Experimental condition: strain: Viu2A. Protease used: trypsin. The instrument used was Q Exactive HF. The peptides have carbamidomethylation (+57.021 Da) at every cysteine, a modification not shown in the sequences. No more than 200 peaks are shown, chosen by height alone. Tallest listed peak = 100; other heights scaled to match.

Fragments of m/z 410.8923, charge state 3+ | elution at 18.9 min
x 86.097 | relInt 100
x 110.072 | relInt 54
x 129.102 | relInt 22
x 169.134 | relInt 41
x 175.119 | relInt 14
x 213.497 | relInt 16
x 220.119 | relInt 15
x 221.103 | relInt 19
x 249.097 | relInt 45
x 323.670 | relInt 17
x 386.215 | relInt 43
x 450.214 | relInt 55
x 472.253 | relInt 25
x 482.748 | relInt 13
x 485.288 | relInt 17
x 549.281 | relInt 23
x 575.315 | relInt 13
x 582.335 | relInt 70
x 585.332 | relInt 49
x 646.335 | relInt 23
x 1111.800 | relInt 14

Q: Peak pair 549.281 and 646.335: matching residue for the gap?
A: The residue mass of proline (P) is 97.053, which matches the gap of 97.054.

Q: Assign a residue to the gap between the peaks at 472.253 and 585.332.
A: Spacing 113.079 -> leucine or isoleucine (L/I), residue mass 113.084.

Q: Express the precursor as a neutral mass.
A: In daltons, 1229.655, from (m/z − 1.00728) × 3.

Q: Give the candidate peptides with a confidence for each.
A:
#1 KGQTGLPVQM[Oxidation]R (confidence 0.99)

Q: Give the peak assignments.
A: imm. L/I at 86.097, y1 at 175.119, y5++ at 323.670, y3-CH4SO at 386.215, y3 at 450.214, b5 at 472.253, y4 at 549.281, y5-CH4SO at 582.335, b6 at 585.332, y5 at 646.335

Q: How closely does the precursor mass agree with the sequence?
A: We calculate m/z 410.8923, so the error is 0.0 ppm.

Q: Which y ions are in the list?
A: y1, y3, y4 and y5.

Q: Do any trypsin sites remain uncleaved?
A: Missed sites: 1, after K1.

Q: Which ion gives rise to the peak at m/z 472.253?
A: The peak at m/z 472.253 is b5: the first 5 residues (KGQTG), charge 1+.